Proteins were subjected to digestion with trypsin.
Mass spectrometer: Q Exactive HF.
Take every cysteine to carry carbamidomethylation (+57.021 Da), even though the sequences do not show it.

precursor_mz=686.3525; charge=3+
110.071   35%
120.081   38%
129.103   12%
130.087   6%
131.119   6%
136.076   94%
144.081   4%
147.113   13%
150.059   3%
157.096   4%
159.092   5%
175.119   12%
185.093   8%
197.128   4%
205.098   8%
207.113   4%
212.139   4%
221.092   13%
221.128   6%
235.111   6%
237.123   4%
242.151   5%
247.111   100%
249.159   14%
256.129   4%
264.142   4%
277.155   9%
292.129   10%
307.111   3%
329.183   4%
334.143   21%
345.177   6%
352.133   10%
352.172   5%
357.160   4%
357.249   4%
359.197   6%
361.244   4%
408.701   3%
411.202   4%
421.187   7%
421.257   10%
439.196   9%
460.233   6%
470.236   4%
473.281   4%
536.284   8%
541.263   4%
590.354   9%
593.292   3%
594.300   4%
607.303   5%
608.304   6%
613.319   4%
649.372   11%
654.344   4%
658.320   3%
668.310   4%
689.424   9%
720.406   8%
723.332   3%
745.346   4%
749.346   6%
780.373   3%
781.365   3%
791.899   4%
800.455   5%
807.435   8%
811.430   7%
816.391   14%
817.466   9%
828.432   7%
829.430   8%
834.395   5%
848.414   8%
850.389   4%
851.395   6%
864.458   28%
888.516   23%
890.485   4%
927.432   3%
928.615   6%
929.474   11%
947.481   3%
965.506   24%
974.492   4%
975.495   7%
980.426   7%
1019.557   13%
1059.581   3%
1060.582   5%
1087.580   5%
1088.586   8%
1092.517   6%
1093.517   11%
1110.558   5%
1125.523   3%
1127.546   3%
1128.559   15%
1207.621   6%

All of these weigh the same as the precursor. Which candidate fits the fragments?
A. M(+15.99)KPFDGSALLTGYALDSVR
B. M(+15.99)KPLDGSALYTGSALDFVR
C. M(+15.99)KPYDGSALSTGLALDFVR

M(+15.99)KPLDGSALYTGSALDFVR, option B. Ion matches (b and y): 2 for A, 14 for B and 5 for C.

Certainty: high
Marked peaks: y(1) (175.119) | y(3) (421.257) | y(4) (536.284) | y(5) (649.372) | y(6) (720.406) | y(7) (807.435) | y(8) (864.458) | y(9) (965.506) | y(10) (1128.559) | b(6) (658.320) | b(7) (745.346) | b(8) (816.391) | b(8) 2+ (408.701) | b(9) (929.474) | y(10)-H2O (1110.558) | b(2)-CH4SO (212.139) | GSAL internal (329.183) | PLDGSA internal (541.263) | F immonium (120.081) | Y immonium (136.076)
Likely interfering peptide: YLLEQDFPGMR (2+), giving b(2) (277.155) | y(4) (460.233) | y(5) (607.303) | y(7) (850.389) | y(9) (1092.517)